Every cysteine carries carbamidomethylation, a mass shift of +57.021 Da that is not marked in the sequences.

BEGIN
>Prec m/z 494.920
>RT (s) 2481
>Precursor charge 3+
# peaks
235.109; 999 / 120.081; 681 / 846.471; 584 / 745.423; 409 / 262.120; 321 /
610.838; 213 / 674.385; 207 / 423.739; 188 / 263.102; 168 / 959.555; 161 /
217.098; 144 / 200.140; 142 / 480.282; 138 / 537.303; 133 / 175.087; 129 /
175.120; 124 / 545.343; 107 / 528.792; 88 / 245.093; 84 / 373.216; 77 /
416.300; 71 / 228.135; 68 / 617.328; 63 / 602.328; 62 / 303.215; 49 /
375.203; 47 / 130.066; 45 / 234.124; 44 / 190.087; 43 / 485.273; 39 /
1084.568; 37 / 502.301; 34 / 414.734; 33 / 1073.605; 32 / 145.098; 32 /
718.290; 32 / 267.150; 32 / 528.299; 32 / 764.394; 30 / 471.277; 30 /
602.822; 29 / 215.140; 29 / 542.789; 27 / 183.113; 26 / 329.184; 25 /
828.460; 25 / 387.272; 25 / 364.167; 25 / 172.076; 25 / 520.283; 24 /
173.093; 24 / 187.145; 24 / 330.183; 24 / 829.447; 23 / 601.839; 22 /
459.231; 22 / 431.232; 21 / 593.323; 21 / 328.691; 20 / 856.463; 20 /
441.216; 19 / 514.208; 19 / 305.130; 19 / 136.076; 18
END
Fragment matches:
y1	175.120
y2	303.215
y3	416.300
y4	545.343
y5	674.385
y6	745.423
y6^2	373.216
y7	846.471
y7^2	423.739
y8	959.555
y8^2	480.282
y9	1073.605
y9^2	537.303
y10^2	610.838
b2	263.102
y3-NH3^2	200.140
y5-H2O^2	328.691
y5-NH3^2	329.184
y7-H2O	828.460
y7-NH3	829.447
y7-H2O^2	414.734
y8-H2O^2	471.277
y9-H2O^2	528.299
y9-NH3^2	528.792
y10-NH3^2	602.328
b2-H2O	245.093
a2	235.109
int. TA-CO	145.098
int. TA	173.093
int. LT-CO	187.145
int. LT	215.140
int. NL	228.135
int. FN-CO	234.124
int. FN	262.120
int. FNL	375.203
F immonium	120.081
Top hit: DFFNLTAEEIKR
ID confidence: 90%
Modified residues: none
Monoisotopic mass: 1481.7514 Da
Residues the ladder does not order: D1-F2

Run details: This one is from Homo sapiens. The spectra were recorded with HCD fragmentation.